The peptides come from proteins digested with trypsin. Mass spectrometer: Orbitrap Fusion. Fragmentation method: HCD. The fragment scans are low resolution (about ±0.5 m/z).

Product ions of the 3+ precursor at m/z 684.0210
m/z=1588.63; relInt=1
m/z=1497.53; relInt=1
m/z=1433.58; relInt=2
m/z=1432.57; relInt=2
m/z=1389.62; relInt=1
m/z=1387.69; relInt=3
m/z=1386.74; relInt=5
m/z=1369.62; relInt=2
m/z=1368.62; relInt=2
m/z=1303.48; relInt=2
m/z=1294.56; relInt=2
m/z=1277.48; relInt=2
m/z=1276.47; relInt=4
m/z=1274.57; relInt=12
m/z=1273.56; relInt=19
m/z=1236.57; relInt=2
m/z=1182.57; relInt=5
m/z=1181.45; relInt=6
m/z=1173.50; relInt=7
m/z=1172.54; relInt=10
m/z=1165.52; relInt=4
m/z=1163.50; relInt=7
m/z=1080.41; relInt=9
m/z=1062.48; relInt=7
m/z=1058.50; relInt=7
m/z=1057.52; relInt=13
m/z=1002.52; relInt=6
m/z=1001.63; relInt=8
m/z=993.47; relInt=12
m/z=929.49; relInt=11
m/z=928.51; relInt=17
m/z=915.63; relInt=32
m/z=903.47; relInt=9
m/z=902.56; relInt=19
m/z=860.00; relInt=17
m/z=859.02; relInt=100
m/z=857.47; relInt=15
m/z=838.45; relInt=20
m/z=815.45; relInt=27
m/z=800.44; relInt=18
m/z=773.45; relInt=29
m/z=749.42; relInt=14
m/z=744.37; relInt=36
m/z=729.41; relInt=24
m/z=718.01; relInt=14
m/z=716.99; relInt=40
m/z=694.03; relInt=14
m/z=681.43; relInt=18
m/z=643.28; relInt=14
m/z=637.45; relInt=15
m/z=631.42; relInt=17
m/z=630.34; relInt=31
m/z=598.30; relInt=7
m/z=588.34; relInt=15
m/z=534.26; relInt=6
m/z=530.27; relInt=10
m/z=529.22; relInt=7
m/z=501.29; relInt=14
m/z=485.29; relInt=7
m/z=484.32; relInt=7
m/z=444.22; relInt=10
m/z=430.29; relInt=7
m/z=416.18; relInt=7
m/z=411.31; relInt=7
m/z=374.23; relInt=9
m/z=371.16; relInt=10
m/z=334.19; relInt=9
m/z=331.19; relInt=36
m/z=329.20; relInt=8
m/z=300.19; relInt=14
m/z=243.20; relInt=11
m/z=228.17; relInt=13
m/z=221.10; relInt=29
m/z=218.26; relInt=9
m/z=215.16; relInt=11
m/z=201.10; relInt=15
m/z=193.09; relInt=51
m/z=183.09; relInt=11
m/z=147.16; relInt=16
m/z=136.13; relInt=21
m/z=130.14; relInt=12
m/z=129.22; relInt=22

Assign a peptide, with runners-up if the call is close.
1. GYISDQLTDEAIGVVDRAK | 99%

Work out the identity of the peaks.
136.13 immonium Y
147.16 y(1)
193.09 a(2)
201.10 y(2)-NH3
218.26 y(2)
221.10 b(2)
334.19 b(3)
374.23 y(3)
529.22 y(10) 2+
588.34 y(5)
637.45 y(12) 2+
694.03 y(13) 2+
744.37 y(7)
815.45 y(15) 2+
857.47 y(8)
859.02 y(16) 2+
915.63 y(17) 2+
928.51 y(9)
929.49 y(9) isotope
993.47 b(9)
1057.52 y(10)
1058.50 y(10) isotope
1165.52 a(11)
1172.54 y(11)
1173.50 y(11) isotope
1273.56 y(12)
1274.57 y(12) isotope
1386.74 y(13)
1387.69 y(13) isotope

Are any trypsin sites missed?
Number missed: 1, directly after R17.